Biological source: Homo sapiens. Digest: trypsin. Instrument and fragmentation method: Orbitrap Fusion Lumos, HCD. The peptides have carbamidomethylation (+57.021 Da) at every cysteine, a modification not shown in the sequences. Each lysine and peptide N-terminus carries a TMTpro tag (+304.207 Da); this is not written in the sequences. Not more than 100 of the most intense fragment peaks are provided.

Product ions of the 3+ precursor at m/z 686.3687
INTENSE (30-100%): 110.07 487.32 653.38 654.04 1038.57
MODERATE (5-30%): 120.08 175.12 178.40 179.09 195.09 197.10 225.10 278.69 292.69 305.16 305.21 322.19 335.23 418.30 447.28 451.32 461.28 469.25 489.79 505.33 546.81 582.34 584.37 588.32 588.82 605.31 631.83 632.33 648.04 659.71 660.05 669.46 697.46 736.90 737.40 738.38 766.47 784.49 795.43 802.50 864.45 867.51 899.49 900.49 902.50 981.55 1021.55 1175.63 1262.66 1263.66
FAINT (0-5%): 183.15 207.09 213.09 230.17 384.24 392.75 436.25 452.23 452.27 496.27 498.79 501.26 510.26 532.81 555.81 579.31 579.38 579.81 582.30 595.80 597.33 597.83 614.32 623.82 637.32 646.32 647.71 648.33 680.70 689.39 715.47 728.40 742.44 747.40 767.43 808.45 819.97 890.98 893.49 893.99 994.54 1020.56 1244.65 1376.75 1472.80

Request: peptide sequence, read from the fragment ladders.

Precursor record: m/z 686.3687 | charge 3+ | neutral mass 2056.084 Da.

With water plus a proton (19.018) as the starting point, the y ladder from the C-terminus reads:
y1 175.12: +156.10 = R
y2 322.19: +147.07 = F
y3 469.25: +147.06 = F
y4 582.34: +113.09 = L/I
y5 653.38: +71.04 = A
y7 867.51: +214.13 = a gap (could be L/I + T, in either order)
y8 981.55: +114.04 = N
y9 1038.57: +57.02 = G
y10 1175.63: +137.06 = H
y11 1262.66: +87.03 = S
y13 1472.80: +210.14 = a gap (could be L/I + P, in either order)
Interval from the last y ion to the full peptide (MH+): 584.29 = residues not identified by this step

From a start of one proton (1.007), the b ions read from the N-terminal end:
b1 418.30: +417.29 = L/I with the terminal +304.21
b(n) 795.43: +377.13 = residues not identified by this step

Across the two ladders, b 418.30 to the complement of y 1472.80: 167.00 = S(+79.97)

Together the steps give LS[+79.9663]<gap 210.14>SHGN<gap 214.13>ALFFR, with each open stretch written as its mass. L is written for L/I.

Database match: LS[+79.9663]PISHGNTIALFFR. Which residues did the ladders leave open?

PI accounts for the 210.14 gap (calc. 210.137).
TI accounts for the 214.13 gap (calc. 214.132).
Calculated mass 2056.083 Da; observed 2056.084 Da.

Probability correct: 99%
Fragment annotation:
y9 1038.57
b2-H3PO4 487.32
imm(H) 110.07
y5 653.38
y8 981.55
b5-H3PO4 784.49
y10++ iso1 588.82
y10++ 588.32
y11 iso1 1263.66
b4-H3PO4 697.46
y11 1262.66
y7 867.51
internal-SH 225.10
y10 1175.63
b5-H2O 864.45
internal-SH-CO 197.10
y11++ iso1 632.33
y11++ 631.83
b1 418.30
b4 795.43
y1 175.12
y4 582.34
b3-H3PO4 584.37
y3 469.25
internal-HG 195.09
b6-H3PO4++ 461.28
imm(F) 120.08
b7-H3PO4++ 489.79
b8-H3PO4++ 546.81
tag ion 305.21
y9-NH3 1021.55
y2 322.19
y2-NH3 305.16
b11++ 738.38
y13++ 736.90
y10-NH3++ 579.81
b9-H3PO4++ iso1 597.83
y11-H2O 1244.65
y13 1472.80
b9-H2O++ 637.32
a4 767.43
b8++ 595.80
y3-NH3 452.23
y10-H2O++ 579.31
p-NH3+++ 680.70
b9-H3PO4++ 597.33
b9++ 646.32
internal-SH-H2O 207.09
b6++ 510.26
y9-H2O 1020.56
b11-H3PO4++ 689.39
b6-H2O++ 501.26